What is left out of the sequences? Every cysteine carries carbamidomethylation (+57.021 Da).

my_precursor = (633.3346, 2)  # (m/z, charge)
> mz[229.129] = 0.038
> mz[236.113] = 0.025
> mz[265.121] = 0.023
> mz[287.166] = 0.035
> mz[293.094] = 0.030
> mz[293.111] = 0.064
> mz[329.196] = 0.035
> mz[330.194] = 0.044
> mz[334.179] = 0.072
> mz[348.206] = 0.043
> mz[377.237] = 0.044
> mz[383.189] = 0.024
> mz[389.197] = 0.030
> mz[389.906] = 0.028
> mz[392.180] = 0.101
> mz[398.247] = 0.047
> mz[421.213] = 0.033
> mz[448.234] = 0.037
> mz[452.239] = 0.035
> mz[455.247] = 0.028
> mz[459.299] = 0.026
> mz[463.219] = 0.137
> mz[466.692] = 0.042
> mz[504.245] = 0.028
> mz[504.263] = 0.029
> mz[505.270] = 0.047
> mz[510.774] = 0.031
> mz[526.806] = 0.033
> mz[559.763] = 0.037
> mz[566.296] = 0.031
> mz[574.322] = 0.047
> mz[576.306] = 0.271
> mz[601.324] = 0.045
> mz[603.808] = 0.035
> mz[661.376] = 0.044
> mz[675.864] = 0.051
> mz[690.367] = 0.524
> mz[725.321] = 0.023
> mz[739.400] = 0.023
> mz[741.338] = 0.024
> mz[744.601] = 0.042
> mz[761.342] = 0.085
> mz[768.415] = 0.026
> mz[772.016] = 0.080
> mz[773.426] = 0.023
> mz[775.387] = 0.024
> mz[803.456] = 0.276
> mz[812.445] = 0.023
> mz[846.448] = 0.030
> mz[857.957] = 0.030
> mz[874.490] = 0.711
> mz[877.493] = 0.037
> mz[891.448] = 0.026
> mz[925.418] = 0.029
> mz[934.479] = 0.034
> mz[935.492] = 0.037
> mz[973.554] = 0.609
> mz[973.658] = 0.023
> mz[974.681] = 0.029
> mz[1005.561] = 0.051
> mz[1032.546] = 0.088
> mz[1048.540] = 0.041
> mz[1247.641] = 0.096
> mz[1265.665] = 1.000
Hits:
1) YEVAIK[hydroxyisobutyryl]EEAK - 0.45
2) YEVAIKEEAK[hydroxyisobutyryl] - 0.45
Source protein: Peroxisomal bifunctional enzyme (Ehhadh, Q9DBM2)
Taxon: Mus musculus
Fragment assignments under the best match: a2 (265.121); b2 (293.111); b3 (392.180); b4 (463.219); b5 (576.306); y5 (690.367); y6 (803.456); y7 (874.490); y8 (973.554); b8 (1048.540); precursor (1265.665)

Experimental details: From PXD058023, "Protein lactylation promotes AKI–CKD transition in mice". The sample material stems from Mus musculus. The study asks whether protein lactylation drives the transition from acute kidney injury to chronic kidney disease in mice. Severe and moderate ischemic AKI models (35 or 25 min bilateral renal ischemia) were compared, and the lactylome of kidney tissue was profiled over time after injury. The sample: material: kidney. The digesting enzyme was trypsin. Analysis was carried out on timsTOF Pro. Where isotope peaks gave a fragment's charge, it was converted to its singly charged m/z.